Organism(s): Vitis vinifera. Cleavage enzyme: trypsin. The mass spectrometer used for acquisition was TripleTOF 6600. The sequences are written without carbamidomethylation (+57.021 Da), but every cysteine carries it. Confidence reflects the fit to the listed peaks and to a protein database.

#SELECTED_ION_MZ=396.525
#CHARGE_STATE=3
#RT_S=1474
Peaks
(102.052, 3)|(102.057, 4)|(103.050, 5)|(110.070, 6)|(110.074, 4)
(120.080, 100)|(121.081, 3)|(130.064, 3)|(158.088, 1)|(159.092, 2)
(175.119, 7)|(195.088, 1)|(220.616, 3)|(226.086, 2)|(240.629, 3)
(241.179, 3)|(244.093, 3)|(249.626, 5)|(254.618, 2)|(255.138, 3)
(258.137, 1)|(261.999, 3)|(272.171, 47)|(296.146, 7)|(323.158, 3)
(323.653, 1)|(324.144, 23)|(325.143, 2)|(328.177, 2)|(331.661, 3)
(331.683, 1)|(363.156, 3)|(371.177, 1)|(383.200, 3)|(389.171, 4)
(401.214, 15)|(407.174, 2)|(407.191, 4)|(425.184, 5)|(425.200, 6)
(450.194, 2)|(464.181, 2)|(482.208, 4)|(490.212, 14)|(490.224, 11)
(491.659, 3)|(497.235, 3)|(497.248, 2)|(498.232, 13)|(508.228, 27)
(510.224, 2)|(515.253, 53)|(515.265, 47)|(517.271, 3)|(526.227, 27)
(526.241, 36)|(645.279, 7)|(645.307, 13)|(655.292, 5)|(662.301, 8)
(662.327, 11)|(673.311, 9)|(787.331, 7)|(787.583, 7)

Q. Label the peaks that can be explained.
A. 175.119 is y1 +R, 272.171 is y2 +P, 401.214 is y3 +E, 515.253 is y4 +N, 258.137 is y4²⁺, 662.327 is y5 +F, 331.661 is y5²⁺, 324.144 is b2 +HW, 425.200 is b3 +T, 526.241 is b4 +T, 673.311 is b5 +F, 158.088 is y1-NH3, 255.138 is y2-NH3, 383.200 is y3-H2O, 497.248 is y4-H2O, 498.232 is y4-NH3, 249.626 is y4-NH3²⁺, 645.307 is y5-NH3, 323.158 is y5-NH3²⁺, 407.191 is b3-H2O, 508.228 is b4-H2O, 254.618 is b4-H2O²⁺, 655.292 is b5-H2O, 450.194 is b7-NH3²⁺, 296.146 is a2, 226.086 is int. NE-H2O, 244.093 is int. NE, 102.057 is immonium E, 110.070 is immonium H, 120.080 is immonium F, 159.092 is immonium W, 121.081 is immonium F 13C, 323.653 is y5-NH3²⁺ 13C, 325.143 is b2 13C

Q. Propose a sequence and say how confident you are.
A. HWTTFNEPR - 99%

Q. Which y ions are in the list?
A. y1, y2, y3, y4 and y5.

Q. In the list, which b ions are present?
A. b2, b3, b4 and b5.

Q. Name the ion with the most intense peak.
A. mz=120.080; ion=immonium F; description=the immonium ion of phenylalanine

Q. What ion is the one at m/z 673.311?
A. m/z 673.311 is due to b5, that is, the first 5 residues (HWTTF), charge 1+.